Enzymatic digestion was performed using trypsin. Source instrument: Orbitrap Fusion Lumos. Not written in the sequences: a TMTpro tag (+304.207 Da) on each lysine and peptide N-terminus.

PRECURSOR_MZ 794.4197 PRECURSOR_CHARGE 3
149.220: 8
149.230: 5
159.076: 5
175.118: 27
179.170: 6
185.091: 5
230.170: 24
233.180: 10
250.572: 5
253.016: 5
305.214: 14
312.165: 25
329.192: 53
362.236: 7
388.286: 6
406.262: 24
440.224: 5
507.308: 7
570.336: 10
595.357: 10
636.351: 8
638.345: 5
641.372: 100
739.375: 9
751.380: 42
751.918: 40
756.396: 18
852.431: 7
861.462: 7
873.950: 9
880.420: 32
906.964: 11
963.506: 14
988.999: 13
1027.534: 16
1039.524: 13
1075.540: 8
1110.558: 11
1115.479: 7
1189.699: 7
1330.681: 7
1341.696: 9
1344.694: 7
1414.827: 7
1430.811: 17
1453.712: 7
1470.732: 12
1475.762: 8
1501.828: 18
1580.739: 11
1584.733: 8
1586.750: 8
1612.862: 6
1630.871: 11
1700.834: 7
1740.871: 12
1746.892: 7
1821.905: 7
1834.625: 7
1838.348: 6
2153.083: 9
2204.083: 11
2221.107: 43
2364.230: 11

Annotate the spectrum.
175.118 -> y1 | 329.192 -> y3 | 570.336 -> y5 | 641.372 -> y6 | 756.396 -> y7 | 1501.828 -> y11 | 1630.871 -> y12 | 406.262 -> b1 | 507.308 -> b2 | 636.351 -> b3 | 751.380 -> b4 | 880.420 -> b5 | 1740.871 -> b10 | 312.165 -> y3-NH3 | 440.224 -> y4-NH3 | 739.375 -> y7-NH3 | 1612.862 -> y12-H2O | 852.431 -> a5 | 185.091 -> int PS | 861.462 -> int PSEKD | 305.214 -> whole tag

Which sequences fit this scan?
TTEDEPSEKDALQPGR
P(correct): 0.99
Lower-ranked matches: none close